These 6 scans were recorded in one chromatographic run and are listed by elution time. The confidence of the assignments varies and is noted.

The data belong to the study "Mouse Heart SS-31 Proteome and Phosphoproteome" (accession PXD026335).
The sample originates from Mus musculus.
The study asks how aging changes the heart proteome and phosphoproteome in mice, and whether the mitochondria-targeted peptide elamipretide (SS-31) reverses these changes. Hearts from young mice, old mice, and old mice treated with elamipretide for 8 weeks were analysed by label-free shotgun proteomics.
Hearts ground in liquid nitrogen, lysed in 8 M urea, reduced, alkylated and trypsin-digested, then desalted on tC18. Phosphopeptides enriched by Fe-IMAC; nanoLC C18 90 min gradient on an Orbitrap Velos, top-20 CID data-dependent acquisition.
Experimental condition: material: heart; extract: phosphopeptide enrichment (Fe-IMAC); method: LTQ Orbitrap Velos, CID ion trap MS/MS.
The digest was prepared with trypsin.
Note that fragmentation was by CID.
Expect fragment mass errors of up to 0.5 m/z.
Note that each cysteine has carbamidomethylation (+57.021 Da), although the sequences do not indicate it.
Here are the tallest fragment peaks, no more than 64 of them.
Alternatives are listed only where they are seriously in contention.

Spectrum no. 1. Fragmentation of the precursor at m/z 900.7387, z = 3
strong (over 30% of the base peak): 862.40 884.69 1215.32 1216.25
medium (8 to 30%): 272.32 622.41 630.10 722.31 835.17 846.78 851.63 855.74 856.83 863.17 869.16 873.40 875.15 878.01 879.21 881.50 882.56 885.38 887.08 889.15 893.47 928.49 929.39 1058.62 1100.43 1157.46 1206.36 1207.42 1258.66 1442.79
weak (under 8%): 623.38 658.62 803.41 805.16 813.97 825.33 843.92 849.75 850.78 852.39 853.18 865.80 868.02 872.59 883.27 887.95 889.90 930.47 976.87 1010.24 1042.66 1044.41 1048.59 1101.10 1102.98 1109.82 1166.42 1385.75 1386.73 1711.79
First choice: GRVDGSNLEGGSQQGPST(ph)PPNTPDPR (favoured) or GRVDGSNLEGGSQQGPS(ph)TPPNTPDPR (outside chance)
Species: Mus musculus
Assignments for the first candidate: 272.32 (y2), 722.31 (y13^2+ or b15^2+), 805.16 (b17-H2O^2+), 813.97 (b17^2+), 855.74 (b18-H3PO4^2+), 878.01 (y17-H2O^2+), 887.08 (y17^2+), 893.47 (y8), 928.49 (b9), 929.39 (b9 isotope), 1042.66 (b11), 1058.62 (b21^2+), 1157.46 (b23^2+), 1166.42 (b24-H3PO4^2+), 1206.36 (b24-H2O^2+), 1215.32 (b24^2+), 1258.66 (y11), 1385.75 (b14), 1442.79 (b15)

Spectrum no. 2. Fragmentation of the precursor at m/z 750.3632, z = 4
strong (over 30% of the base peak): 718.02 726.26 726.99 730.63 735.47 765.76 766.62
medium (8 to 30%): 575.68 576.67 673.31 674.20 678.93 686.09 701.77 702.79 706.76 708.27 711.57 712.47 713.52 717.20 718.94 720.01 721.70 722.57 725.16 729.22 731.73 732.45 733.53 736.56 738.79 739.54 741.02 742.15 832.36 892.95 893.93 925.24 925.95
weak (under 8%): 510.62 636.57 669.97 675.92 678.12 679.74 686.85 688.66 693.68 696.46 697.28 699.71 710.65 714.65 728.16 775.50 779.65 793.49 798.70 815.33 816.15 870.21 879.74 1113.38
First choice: S(ph)HSDN(deam)GTDAFKEVPSPVPPPHVPPRPR (uncertain) or S(ph)HSDNGTDAFKEVPSPVPPPHVPPRPR with an M+1 precursor (outside chance)
Assignments for the first candidate: 686.09 (b12^2+ or b13-H3PO4^2+), 717.20 (y13^2+), 726.26 (parent-H3PO4^4+), 735.47 (b13^2+), 765.76 (y14^2+), 879.74 (y16^2+), 925.24 (b18-H3PO4^2+ or b17^2+), 1113.38 (b10)

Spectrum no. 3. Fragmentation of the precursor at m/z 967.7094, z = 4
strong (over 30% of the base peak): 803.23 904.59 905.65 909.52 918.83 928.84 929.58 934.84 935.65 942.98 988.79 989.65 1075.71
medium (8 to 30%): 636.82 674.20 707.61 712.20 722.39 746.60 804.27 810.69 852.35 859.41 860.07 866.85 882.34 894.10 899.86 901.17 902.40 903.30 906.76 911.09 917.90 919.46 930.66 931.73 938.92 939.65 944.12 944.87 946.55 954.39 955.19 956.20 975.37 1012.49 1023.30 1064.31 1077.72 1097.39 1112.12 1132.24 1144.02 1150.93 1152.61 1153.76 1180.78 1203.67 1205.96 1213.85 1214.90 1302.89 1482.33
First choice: unknown

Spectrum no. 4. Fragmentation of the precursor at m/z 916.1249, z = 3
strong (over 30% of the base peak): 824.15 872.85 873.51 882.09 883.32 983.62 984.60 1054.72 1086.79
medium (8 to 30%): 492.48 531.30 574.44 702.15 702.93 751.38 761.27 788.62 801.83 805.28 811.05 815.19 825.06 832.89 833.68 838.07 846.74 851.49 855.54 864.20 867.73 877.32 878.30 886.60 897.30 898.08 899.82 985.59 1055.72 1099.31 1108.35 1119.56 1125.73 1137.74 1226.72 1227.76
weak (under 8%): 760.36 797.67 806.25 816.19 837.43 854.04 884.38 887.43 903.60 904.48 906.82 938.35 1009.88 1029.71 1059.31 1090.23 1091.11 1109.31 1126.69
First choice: AGSKETPTTPS(ph)PEGVTAAPLEIPISSK with an M+1 precursor (uncertain) or AGSKETPTT(ph)PSPEGVTAAPLEIPISSK with an M+1 precursor (outside chance) or AGSKET(ph)PTTPSPEGVTAAPLEIPISSK with an M+1 precursor (outside chance)
Species: Mus musculus
Assignments for the first candidate: 492.48 (y9^2+), 531.30 (y5), 574.44 (b6), 751.38 (b15-H2O^2+), 760.36 (b15^2+), 797.67 (b17-H3PO4^2+), 805.28 (y16^2+), 811.05 (b16^2+), 832.89 (b18-H3PO4^2+), 837.43 (b17-H2O^2+), 846.74 (b17^2+), 855.54 (b9-H2O), 873.51 (b9), 882.09 (b18^2+), 886.60 (y8), 983.62 (y9), 984.60 (y9 isotope), 1054.72 (y10), 1055.72 (y10 isotope), 1059.31 (b22-H3PO4^2+), 1086.79 (y21^2+), 1108.35 (b22^2+), 1119.56 (b11-H2O), 1125.73 (y11), 1126.69 (y11 isotope), 1226.72 (y12), 1227.76 (y12 isotope)

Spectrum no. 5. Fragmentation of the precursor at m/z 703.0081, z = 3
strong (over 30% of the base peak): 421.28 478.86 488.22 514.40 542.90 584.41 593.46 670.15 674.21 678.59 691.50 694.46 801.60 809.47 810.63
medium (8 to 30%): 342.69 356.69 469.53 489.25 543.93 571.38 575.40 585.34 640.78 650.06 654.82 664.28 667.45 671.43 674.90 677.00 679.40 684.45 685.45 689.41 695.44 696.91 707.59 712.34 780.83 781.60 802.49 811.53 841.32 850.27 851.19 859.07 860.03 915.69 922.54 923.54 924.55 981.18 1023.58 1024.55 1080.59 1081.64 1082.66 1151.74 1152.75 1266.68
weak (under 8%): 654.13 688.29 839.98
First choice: (fo)-RTSDSHEDAGTLDFSSLLK (probable)
Matched intensity: 61%
Species: Mus musculus
Assignments: 356.69 (b6^2+), 421.28 (b7^2+), 478.86 (b8^2+), 488.22 (b4), 489.25 (b4 isotope), 514.40 (b9^2+), 542.90 (b10^2+), 575.40 (b5), 584.41 (b11-H2O^2+), 593.46 (b11^2+), 640.78 (b12-H2O^2+), 650.06 (b12^2+), 694.46 (y6), 695.44 (y6 isotope), 707.59 (b13^2+), 712.34 (b6), 780.83 (b14^2+), 809.47 (y7), 810.63 (y15^2+), 841.32 (b7), 859.07 (b16-H2O^2+ or y16-H2O^2+), 922.54 (y8), 923.54 (y8 isotope), 924.55 (b17^2+), 981.18 (b18^2+), 1023.58 (y9), 1024.55 (y9 isotope), 1080.59 (y10), 1081.64 (y10 isotope), 1151.74 (y11), 1152.75 (y11 isotope), 1266.68 (y12)

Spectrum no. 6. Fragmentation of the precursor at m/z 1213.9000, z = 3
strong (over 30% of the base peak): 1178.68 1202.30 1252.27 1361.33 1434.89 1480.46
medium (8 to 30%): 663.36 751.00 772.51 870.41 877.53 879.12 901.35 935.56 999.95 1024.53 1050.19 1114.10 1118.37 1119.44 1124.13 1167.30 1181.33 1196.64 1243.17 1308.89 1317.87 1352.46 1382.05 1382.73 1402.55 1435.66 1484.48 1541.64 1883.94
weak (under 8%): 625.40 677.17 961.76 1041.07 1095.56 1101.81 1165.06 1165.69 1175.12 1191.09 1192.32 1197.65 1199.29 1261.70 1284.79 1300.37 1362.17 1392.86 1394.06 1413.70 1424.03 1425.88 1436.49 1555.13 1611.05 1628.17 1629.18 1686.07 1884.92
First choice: (fo)-IEGGSSNVFSMFEQTQIQEFKEAFTIMDQNR (favoured)
Assignments: 663.36 (y5), 772.51 (b8), 877.53 (y7), 879.12 (y14^2+ or y21^3+), 935.56 (y15^2+), 999.95 (y16^2+), 1024.53 (y8), 1041.07 (y17-H2O^2+), 1050.19 (y17^2+), 1095.56 (y9), 1114.10 (y18^2+), 1124.13 (y29^3+), 1167.30 (y30^3+), 1178.68 (y19^2+), 1243.17 (y20-H2O^2+), 1252.27 (y20^2+), 1284.79 (b12), 1308.89 (b23^2+ or y21-H2O^2+), 1317.87 (y21^2+), 1361.33 (y22^2+), 1382.05 (b24^2+), 1413.70 (b13), 1425.88 (y23-H2O^2+), 1434.89 (y23^2+), 1480.46 (b26-H2O^2+), 1484.48 (y24^2+), 1541.64 (b14), 1883.94 (b17), 1884.92 (b17 isotope)